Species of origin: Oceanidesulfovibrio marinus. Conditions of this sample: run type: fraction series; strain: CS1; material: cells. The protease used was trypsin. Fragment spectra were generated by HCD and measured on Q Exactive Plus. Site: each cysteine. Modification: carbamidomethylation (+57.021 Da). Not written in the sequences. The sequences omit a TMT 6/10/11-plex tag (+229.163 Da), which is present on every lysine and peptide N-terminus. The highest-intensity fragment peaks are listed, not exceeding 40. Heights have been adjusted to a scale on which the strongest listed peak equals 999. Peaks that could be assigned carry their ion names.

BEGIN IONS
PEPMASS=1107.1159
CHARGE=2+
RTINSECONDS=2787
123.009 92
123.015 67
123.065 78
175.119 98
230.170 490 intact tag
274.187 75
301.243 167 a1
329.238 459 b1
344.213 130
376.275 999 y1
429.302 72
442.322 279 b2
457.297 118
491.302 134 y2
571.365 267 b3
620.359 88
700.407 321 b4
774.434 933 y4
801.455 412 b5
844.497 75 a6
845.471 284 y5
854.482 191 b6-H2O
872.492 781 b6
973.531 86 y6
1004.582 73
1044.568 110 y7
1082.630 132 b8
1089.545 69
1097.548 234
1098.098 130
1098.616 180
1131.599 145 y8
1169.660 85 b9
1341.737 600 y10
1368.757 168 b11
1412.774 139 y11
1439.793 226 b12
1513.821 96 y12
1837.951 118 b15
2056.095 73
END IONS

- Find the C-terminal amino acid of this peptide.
  Lysine, K.

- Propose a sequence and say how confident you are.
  {"VIEETAPLSAQAPWDK": "99%"}

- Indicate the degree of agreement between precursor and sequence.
  Compared with the calculated m/z (1107.1145), the error amounts to +1.2 ppm.